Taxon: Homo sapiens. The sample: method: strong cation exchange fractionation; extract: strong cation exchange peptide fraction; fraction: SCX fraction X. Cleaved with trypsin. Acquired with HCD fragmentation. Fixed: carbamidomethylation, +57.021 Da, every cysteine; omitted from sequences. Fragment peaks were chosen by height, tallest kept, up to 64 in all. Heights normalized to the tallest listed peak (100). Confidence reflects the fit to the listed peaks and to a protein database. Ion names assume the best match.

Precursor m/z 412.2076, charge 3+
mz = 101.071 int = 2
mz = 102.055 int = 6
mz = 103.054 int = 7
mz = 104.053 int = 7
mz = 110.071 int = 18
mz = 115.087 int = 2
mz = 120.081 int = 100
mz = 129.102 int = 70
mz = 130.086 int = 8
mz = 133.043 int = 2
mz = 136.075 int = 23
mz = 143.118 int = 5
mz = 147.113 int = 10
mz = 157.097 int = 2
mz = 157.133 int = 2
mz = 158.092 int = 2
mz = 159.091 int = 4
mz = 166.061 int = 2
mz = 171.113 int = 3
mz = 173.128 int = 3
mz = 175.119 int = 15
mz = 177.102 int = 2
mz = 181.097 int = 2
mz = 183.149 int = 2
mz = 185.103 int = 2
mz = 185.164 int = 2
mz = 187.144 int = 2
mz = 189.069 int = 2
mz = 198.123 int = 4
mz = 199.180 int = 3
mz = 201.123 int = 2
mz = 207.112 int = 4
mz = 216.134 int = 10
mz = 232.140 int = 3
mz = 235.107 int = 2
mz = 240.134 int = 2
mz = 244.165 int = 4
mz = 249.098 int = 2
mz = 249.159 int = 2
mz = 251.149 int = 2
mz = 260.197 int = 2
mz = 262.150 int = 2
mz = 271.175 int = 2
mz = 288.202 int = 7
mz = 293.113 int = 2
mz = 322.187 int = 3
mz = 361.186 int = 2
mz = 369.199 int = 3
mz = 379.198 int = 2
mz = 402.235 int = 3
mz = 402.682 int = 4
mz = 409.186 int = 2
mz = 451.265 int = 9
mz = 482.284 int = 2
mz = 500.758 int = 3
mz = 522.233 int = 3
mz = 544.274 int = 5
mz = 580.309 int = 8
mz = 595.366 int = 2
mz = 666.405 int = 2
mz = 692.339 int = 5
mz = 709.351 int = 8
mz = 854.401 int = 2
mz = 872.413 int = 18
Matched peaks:
imm E	102.055
imm F	120.081
imm Y	136.075
y1-NH3	158.092
y1	175.119
internal SK-H2O	198.123
a2	207.112
internal SK	216.134
b2	235.107
y2-NH3	271.175
y2	288.202
internal YE	293.113
internal SKY-H2O	361.186
internal SKY	379.198
y3	451.265
y7++	500.758
y8++	544.274
y4	580.309
y5	709.351
y6-H2O	854.401
y6	872.413
Proposed peptide: FSKYEEYIR
Certainty: secure
Modifications: none
Mass error: -1.6 ppm
From protein: Zinc finger protein castor homolog 1 (CASZ1, Q86V15)
Neutral mass: 1233.601 Da